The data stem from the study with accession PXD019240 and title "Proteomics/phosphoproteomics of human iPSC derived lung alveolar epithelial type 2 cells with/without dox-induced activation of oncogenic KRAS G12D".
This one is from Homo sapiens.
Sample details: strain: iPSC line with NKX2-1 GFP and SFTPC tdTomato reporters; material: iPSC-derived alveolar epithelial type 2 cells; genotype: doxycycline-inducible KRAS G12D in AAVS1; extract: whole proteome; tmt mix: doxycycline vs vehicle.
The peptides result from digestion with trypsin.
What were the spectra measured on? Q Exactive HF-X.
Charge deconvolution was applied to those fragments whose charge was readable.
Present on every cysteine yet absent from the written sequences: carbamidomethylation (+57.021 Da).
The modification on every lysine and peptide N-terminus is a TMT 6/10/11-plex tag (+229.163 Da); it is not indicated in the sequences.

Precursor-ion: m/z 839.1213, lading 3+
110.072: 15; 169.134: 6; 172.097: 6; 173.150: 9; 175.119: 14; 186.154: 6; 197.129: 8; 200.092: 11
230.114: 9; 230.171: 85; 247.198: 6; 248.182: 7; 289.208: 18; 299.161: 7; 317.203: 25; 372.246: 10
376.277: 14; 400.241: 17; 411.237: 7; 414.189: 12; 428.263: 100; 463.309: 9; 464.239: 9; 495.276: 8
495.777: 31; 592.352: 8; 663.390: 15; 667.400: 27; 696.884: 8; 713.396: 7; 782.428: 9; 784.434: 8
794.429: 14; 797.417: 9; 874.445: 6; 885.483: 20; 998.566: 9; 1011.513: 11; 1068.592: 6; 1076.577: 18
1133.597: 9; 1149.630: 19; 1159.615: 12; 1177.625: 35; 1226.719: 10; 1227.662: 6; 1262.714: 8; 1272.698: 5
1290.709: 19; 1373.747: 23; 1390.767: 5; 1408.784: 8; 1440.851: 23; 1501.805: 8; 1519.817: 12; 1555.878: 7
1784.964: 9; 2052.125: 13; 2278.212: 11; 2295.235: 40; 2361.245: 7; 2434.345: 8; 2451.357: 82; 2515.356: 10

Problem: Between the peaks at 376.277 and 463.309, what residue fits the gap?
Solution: The interval measures 87.032 and matches serine (S), residue mass 87.032.

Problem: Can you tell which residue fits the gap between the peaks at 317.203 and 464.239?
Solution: A gap of 147.036 fits methionine (M) with oxidation, residue mass 147.035.

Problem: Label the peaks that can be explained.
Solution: tag ion at 230.171, y4 at 667.400, b1 at 317.203, y9 at 1440.851, a1 at 289.208, b2-CH4SO at 400.241, y1 at 376.277, y14 at 2052.125, b7-CH4SO at 1011.513, y7 at 1226.719, prec at 2515.356, b5-CH4SO at 797.417, y5 at 782.428, b2 at 464.239, b12-CH4SO at 1784.964, y2 at 463.309, y10 at 1555.878

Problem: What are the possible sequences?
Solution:
#1 SM[Oxidation]PWNVDTLSKDGFSK (0.99)

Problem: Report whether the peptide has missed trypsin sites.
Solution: Number missed: 1, directly after K11.

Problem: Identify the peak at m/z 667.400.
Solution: The peak at m/z 667.400 is y4: the last 4 residues (GFSK), charge 1+.